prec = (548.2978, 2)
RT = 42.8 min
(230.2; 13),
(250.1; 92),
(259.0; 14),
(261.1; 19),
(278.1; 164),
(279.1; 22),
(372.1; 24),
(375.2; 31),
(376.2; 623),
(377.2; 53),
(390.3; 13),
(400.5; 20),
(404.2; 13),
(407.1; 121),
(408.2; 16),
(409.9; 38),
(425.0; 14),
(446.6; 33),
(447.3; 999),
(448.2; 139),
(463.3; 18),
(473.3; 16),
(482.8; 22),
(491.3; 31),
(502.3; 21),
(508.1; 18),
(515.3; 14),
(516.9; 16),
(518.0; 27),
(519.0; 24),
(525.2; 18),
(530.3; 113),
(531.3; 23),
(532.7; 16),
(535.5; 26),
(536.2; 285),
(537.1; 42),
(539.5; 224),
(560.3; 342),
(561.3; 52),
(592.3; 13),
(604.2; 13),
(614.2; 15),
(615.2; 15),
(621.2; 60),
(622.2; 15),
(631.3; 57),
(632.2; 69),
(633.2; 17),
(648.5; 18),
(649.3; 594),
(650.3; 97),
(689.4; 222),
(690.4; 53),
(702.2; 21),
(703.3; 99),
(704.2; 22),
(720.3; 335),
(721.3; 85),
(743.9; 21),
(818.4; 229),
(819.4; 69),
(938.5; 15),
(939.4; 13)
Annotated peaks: a2 = 250.1; b2 = 278.1; y1 = 376.2; y1 iso1 = 377.2; b3 = 407.1; b3 iso1 = 408.2; y5^2 = 409.9; y2 = 447.3; y2 iso1 = 448.2; y6^2 = 491.3; b4 = 536.2; b4 iso1 = 537.1; p-18^2 = 539.5; y3 = 560.3; y3 iso1 = 561.3; a5 = 621.2; b5-18 = 631.3; b5-17 = 632.2; b5-17 iso1 = 633.2; b5 = 649.3; b5 iso1 = 650.3; y4 = 689.4; y4 iso1 = 690.4; b6-17 = 703.3; b6-17 iso1 = 704.2; b6 = 720.3; b6 iso1 = 721.3; y5 = 818.4; y5 iso1 = 819.4
ID: NYEEIAK(tmt), probability 99%
Taxon: Homo sapiens | Observed mass: 1094.581 Da | Order taken from the database: none

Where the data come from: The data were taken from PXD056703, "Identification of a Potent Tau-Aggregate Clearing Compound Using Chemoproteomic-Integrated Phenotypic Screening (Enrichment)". In terms of species, the sample is from Homo sapiens. Chemoproteomic target identification for a tau-aggregate clearing compound: SH-SY5Y cells were treated with photoaffinity/alkyne probe compounds with or without excess competitor compound, and probe-labelled proteins were enriched and quantified by TMT multiplexing. The study aims to find the protein targets (e.g. ER thioredoxin-domain proteins) that mediate tau aggregate clearance. Sample conditions: strain: SH-SY5Y; material: cell lysate; extract: streptavidin enrichment of probe-labelled proteins. Enzyme used for proteolysis: trypsin. Measured on Orbitrap Fusion Lumos (CID). Fragments were measured at unit resolution, so match them within 0.5 m/z.